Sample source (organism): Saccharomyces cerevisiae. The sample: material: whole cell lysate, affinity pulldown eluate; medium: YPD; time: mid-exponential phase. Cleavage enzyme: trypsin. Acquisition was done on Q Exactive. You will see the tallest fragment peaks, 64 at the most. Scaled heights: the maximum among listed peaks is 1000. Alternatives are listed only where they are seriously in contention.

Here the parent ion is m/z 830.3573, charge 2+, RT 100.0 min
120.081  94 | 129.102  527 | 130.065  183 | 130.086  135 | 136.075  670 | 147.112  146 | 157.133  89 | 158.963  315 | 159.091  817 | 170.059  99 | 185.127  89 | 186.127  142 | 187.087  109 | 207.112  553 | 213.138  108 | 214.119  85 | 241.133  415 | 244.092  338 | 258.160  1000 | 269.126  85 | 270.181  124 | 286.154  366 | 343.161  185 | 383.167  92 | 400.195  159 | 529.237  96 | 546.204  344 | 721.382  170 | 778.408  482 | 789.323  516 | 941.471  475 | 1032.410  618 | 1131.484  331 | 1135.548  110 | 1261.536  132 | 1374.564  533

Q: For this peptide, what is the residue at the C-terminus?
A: Lysine, i.e. K.

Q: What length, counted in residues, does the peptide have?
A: Residues: 14.

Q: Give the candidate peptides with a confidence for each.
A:
* WVNEVNEGSVSC(mmts)YK, very strong, 99%

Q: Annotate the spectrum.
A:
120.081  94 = unknown | 129.102  527 = y1-H2O | 130.065  183 = unknown | 130.086  135 = y1-NH3 | 136.075  670 = imm(Y) | 147.112  146 = y1 | 157.133  89 = unknown | 158.963  315 = unknown | 159.091  817 = imm(W) | 170.059  99 = unknown | 185.127  89 = unknown | 186.127  142 = unknown | 187.087  109 = unknown | 207.112  553 = unknown | 213.138  108 = unknown | 214.119  85 = int. VN | 241.133  415 = unknown | 244.092  338 = int. NE | 258.160  1000 = a2 | 269.126  85 = unknown | 270.181  124 = unknown | 286.154  366 = b2 | 343.161  185 = int. VNE | 383.167  92 = b3-NH3 | 400.195  159 = b3 | 529.237  96 = b4 | 546.204  344 = y4 | 721.382  170 = unknown | 778.408  482 = unknown | 789.323  516 = y7 | 941.471  475 = unknown | 1032.410  618 = y9 | 1131.484  331 = y10 | 1135.548  110 = unknown | 1261.536  132 = unknown | 1374.564  533 = y12

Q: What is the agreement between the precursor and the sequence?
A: theoretical_mz=830.3607; error=-4.1 ppm.

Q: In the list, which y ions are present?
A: y1, y4, y7, y9, y10 and y12.

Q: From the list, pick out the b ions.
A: b2, b3 and b4.

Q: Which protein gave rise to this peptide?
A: Rab proteins geranylgeranyltransferase component A (MRS6, P32864), residues 96 to 109.